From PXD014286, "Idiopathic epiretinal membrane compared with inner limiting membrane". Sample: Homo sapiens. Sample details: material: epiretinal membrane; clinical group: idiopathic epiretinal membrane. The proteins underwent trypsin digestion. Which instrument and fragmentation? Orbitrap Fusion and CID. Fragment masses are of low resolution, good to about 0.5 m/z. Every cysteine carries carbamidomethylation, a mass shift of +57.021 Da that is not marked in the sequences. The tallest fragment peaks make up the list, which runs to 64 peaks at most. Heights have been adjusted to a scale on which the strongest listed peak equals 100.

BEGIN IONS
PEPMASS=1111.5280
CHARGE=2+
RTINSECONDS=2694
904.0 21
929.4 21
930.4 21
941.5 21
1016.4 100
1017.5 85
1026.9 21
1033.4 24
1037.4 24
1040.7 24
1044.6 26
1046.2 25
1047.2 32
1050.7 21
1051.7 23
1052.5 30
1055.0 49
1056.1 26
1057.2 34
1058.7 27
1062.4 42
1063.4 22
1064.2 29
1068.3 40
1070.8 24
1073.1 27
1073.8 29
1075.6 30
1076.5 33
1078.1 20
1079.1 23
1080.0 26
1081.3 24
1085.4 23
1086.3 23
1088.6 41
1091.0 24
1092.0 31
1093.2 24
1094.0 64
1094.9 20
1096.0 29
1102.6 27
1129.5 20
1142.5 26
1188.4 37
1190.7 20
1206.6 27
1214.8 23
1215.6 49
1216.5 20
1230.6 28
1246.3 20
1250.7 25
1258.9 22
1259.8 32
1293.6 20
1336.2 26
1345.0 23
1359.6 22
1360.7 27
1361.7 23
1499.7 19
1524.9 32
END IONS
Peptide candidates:
- TDLEIQYETLSEEM[Oxidation]TYLK (prob. 0.90)
Precursor error: +3.0 ppm
Explained intensity: 16%
Backbone bonds with an ion: 5 of 17
Protein: Keratin, type I cytoskeletal 25 (KRT25, Q7Z3Z0)
Residues: 201-218
Neutral mass: 2221.041 Da
Ions assigned: 929.4 = y7; 1016.4 = y8 +S; 1129.5 = y9 +L; 1230.6 = y10 +T; 1359.6 = y11 +E; 1206.6 = b10; 1293.6 = b11 +S; 1075.6 = b9-H2O; 1102.6 = p-H2O 2+